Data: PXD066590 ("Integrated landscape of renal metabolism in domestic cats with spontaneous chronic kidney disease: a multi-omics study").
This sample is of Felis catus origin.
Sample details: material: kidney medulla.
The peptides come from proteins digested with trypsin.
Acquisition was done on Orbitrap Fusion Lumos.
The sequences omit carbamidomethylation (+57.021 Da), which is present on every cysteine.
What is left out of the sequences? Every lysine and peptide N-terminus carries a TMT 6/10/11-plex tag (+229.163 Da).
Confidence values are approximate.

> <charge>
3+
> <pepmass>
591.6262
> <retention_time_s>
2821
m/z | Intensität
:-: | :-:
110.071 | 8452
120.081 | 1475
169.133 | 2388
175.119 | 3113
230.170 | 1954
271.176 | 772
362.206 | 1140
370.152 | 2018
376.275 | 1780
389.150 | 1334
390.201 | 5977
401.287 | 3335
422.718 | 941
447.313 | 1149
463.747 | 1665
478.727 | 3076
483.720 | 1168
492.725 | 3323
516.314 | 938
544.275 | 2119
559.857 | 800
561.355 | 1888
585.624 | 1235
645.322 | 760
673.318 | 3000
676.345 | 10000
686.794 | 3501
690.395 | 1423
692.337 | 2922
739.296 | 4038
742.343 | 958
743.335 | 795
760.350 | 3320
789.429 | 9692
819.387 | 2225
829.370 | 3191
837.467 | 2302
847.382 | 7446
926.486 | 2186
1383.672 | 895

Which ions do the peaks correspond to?
175.119  y1 +R
401.287  y3 +LI
516.314  y4 +D
676.345  y5 +C
789.429  y6 +I
926.486  y7 +H
463.747  y7^2
1383.672  y12
692.337  y12^2
390.201  b1 +C
544.275  b3 +PG
673.318  b4 +E
760.350  b5 +S
847.382  b6 +S
492.725  b7^2 +H
686.794  b10^2 +ICD
743.335  b11^2 +L
271.176  y2-NH3
742.343  b5-H2O
829.370  b6-H2O
483.720  b7-H2O^2
362.206  a1
645.322  a4
819.387  a6
585.624  p-H2O^3
389.150  int ICD
110.071  imm(H)
230.170  whole tag

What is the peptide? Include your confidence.
CPGESSHICDLIR
Probability correct: 99%
Alternative assignments: none found

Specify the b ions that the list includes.
b1, b3, b4, b5, b6, b7, b10 and b11.